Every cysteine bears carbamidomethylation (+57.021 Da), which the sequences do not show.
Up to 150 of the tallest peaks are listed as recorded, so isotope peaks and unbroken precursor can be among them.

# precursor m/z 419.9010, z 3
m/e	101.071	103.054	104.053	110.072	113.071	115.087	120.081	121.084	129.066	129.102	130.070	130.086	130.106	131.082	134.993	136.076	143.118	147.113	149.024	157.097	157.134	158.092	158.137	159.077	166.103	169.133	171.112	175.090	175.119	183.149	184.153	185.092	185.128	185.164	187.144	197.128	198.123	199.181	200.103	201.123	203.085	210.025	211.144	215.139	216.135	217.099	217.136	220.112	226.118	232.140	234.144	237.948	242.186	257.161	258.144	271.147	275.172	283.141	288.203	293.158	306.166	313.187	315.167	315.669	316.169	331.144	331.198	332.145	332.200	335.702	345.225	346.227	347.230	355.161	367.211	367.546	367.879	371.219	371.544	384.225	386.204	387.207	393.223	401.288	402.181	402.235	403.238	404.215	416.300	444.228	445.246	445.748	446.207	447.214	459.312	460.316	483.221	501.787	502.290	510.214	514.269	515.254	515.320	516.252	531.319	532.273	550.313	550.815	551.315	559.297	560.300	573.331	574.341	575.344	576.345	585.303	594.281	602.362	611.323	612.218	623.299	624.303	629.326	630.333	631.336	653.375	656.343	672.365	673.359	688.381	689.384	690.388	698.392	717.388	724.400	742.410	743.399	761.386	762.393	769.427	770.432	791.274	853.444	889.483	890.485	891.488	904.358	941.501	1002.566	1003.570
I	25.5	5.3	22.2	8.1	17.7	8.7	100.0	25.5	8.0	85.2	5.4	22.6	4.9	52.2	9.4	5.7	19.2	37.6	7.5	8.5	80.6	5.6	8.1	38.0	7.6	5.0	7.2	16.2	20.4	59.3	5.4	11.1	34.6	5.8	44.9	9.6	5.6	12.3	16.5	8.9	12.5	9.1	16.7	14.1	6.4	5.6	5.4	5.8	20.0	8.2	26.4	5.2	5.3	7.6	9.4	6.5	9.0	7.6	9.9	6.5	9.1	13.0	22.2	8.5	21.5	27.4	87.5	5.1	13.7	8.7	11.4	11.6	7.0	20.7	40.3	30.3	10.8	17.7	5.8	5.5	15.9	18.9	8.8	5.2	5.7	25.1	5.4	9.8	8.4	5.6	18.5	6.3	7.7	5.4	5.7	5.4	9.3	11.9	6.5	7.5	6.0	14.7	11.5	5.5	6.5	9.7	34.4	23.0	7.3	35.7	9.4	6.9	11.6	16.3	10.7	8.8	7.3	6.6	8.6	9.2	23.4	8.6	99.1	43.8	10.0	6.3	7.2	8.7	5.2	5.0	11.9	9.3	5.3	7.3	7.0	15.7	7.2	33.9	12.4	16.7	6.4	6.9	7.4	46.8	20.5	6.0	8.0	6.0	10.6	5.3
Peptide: ASPIKMDLAPSK
Chance of being right: 99%
Molecular formula: C55H96N14O17S
Calculated monoisotopic mass: 1256.6799 Da
Backbone bonds with an ion: 9 of 11
Protein match: Microtubule-associated protein 4 (MAP4, P27816)
Precursor neutral mass: 1256.681 Da
Stretches of unproven order: A1-S2, M6-D7
Ion assignments:
y3: 331.198
y1-H2O: 129.102
a2: 131.082
y8: 889.483
y10+++: 367.211
b2: 159.077
y1: 147.113
y10++: 550.313
y7: 761.386
y10+++ iso1: 367.546
y2: 234.144
y4: 402.235
y10++ iso1: 550.815
y1-NH3: 130.086
Imm-M: 104.053
y8 iso1: 890.485
y8++: 445.246
y3 iso1: 332.200
y3-H2O: 313.187
y7 iso1: 762.393
y9++: 501.787
y5: 515.320
y10+++ iso2: 367.879
y9: 1002.566
b6-NH3++: 306.166
int PIKMD: 585.303
b6-NH3: 611.323
y3-H2O++: 157.097
y3++: 166.103
y10++ iso2: 551.315
y9++ iso1: 502.290
y2-H2O: 216.135
y8++ iso1: 445.748
y8 iso2: 891.488
y4-H2O: 384.225
y4 iso1: 403.238
y9 iso1: 1003.570
int PIKMDL: 698.392
y1-H2O iso1: 130.106

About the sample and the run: The biological source of the sample is Homo sapiens. Conditions of this sample: strain: HCC1937; material: cells; extract: HLA class I bound peptides (immunoprecipitation); method: Q Exactive. MS/MS fragmentation: HCD.